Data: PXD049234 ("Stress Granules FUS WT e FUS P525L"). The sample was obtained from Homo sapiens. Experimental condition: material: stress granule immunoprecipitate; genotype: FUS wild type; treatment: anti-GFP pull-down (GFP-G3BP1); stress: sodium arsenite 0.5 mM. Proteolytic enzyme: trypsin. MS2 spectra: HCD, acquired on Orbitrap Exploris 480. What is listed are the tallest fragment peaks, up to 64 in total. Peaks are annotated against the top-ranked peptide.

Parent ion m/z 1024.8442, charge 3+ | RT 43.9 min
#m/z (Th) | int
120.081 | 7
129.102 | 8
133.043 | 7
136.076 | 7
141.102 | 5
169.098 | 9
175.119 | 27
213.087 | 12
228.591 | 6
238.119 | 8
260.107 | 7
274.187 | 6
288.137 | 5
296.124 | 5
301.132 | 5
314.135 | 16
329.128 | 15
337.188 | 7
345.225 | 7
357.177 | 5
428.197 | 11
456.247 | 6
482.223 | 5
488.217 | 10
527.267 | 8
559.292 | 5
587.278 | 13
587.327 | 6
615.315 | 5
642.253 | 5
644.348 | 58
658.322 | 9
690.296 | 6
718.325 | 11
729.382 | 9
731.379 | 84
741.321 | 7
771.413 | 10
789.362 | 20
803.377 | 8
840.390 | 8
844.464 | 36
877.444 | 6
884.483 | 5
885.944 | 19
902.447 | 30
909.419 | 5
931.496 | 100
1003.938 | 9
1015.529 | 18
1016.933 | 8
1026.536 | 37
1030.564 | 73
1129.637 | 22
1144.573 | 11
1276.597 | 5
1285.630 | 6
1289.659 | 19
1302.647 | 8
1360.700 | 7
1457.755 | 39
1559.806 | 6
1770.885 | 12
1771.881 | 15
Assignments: y1 (175.119) | y2 (274.187) | y3 (345.225) | y5 (587.327) | y6 (644.348) | y7 (731.379) | y8 (844.464) | y9 (931.496) | y10 (1030.564) | y11 (1129.637) | y12 (1289.659) | y13 (1360.700) | y14 (1457.755) | y14++ (729.382) | y17 (1770.885) | y17++ (885.944) | b3 (288.137) | b5 (488.217) | b7 (718.325) | b8 (789.362) | b9 (902.447) | b10 (1015.529) | b11 (1144.573) | b13 (1302.647) | internal PA-CO (141.102) | internal PA (169.098) | internal PD (213.087) | internal C[+57.0215]V (260.107) | internal TPD-H2O (296.124) | internal TPD (314.135) | internal PAC[+57.0215] (329.128) | internal GVEA (357.177) | internal PAC[+57.0215]V (428.197) | internal PDTPA (482.223) | internal PAC[+57.0215]VV (527.267) | internal PDTPAC[+57.0215] (642.253) | immonium C(cam) (133.043) | y17 13C (1771.881)
Putative IDs:
* MGVEAVMALLEGTPDTPAC[+57.0215]VVSLSGNQAVR (confidence 99%)
Modified residues: carbamidomethylation on C19; Formula: C129H218N36O44S3; Theoretical neutral mass: 3071.5090 Da; Precursor error: +0.6 ppm; Intensity explained: 78%; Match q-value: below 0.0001; Neutral mass: 3071.511 Da